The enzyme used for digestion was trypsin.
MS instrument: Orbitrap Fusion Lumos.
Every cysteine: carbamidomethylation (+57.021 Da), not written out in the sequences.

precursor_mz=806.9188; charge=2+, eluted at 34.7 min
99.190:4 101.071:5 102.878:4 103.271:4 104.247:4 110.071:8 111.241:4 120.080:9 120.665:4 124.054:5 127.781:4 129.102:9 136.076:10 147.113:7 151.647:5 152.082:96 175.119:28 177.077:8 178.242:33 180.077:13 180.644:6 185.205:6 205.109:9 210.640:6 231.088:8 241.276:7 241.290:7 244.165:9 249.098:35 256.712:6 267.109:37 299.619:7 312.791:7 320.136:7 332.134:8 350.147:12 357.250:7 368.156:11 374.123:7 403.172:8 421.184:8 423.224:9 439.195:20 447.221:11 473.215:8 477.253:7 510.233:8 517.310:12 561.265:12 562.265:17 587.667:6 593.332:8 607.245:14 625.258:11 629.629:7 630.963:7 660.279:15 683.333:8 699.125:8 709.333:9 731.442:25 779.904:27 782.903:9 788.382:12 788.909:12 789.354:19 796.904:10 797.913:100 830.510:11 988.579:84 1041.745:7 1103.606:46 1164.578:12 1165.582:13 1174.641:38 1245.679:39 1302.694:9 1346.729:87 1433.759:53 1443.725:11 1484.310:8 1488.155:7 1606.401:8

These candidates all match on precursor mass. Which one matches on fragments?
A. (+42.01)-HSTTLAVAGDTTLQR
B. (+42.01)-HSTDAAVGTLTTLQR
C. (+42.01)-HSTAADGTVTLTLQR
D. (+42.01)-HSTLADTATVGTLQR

C fits best. Match counts for b and y ions: 8 for A, 11 for B, 16 for C and 8 for D.

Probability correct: 0.85
Peak annotations:
imm(Q): 101.071
imm(H): 110.071
a1: 152.082
y1: 175.119
b1: 180.077
b2-H2O: 249.098
b2: 267.109
b3-H2O: 350.147
b3: 368.156
b4-H2O: 421.184
b4: 439.195
b5: 510.233
y4: 517.310
b6-H2O: 607.245
b6: 625.258
y6: 731.442
precursor-H2O++: 797.913
y7: 830.510
y9: 988.579
y10: 1103.606
y11: 1174.641
y12: 1245.679
y13: 1346.729
y14: 1433.759